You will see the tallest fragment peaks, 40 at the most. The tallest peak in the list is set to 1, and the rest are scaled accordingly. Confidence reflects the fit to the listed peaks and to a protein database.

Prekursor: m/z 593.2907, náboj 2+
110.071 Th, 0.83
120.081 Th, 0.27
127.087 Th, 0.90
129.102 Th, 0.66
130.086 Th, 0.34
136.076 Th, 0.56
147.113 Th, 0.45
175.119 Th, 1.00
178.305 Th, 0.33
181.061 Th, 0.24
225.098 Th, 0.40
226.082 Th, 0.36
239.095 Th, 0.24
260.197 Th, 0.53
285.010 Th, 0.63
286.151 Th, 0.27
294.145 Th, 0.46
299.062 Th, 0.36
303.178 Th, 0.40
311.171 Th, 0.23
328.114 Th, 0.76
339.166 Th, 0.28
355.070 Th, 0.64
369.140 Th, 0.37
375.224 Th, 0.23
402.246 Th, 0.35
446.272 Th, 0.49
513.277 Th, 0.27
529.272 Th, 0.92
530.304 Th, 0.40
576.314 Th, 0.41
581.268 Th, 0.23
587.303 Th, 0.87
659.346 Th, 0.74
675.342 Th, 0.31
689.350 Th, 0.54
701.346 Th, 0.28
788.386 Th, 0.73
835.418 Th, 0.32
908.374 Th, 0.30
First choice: QNLENPDDLK, probability 99%
Theoretical neutral mass: 1184.5673 Da
Precursor error: -0.4 ppm
Intensity explained: 30%
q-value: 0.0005
Neutral mass: 1184.567 Da
Specificity: one end was not made by the enzyme
Residues the ladder does not order: Q1-E4, P6-D7
What each peak is: y1-18 129.102; y1-17 130.086; y1 147.113; b2-18 225.098; b2-17 226.082; y2 260.197; internal-PDD 328.114; b3-17 339.166; y3 375.224; b5-18 581.268; y5 587.303; y6 701.346; b8-18 908.374

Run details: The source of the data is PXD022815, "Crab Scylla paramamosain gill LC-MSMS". Source species: Scylla paramamosain. Label-free proteomics of mud crab gills to study responses to low (5 ppt) and high (33 ppt) salinity compared with 25 ppt control, after 6 hours and 10 days of exposure. Three individuals per group were sampled. The protease used was trypsin. Instrument and fragmentation method: Orbitrap Fusion Lumos, HCD.